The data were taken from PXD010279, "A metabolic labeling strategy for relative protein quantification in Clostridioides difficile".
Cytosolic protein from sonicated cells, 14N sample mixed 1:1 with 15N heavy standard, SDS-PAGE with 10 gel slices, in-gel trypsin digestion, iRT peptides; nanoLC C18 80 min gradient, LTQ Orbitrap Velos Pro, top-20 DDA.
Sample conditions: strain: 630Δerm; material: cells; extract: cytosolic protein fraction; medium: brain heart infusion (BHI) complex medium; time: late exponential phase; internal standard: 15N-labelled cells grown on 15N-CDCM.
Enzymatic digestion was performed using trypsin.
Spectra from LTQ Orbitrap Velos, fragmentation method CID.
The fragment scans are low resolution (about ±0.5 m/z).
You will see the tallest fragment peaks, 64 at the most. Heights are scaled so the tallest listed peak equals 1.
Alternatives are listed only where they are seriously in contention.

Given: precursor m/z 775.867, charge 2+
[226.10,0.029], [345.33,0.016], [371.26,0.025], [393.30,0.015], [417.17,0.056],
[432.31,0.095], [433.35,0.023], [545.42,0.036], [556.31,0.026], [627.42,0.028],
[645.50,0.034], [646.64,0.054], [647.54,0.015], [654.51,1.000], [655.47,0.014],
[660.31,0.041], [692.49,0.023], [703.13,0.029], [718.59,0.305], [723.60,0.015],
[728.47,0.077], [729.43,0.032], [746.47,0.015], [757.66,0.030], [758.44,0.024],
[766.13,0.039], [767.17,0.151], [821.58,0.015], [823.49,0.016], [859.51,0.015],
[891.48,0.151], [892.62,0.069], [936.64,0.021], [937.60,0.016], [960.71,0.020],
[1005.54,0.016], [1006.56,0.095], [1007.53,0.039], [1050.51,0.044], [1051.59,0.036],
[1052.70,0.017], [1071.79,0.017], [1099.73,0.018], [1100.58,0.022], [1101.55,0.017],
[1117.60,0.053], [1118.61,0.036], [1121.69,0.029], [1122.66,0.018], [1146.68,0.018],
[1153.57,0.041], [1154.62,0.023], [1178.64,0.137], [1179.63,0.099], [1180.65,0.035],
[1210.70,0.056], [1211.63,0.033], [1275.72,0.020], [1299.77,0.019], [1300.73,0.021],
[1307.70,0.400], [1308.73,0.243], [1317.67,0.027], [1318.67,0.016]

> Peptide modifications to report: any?
No, none to report.

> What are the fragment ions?
393.30 -> y3; 556.31 -> y4; 627.42 -> y5; 728.47 -> y6; 891.48 -> y7; 1006.56 -> y8; 1153.57 -> y9; 1210.70 -> y10; 1307.70 -> y11; 654.51 -> y11²⁺; 718.59 -> y12²⁺; 545.42 -> b5; 660.31 -> b6; 823.49 -> b7; 226.10 -> b2-H2O; 767.17 -> precursor-H2O²⁺; 729.43 -> y6 13C; 892.62 -> y7 13C; 1007.53 -> y8 13C; 1154.62 -> y9 13C; 1211.63 -> y10 13C; 1308.73 -> y11 13C

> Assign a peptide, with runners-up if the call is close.
DKPGFDYTAYFAR
Posterior probability: 99%
Runners-up: none

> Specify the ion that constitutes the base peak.
That peak, m/z 654.51, is y11²⁺: the last 11 residues (PGFDYTAYFAR), charge 2+.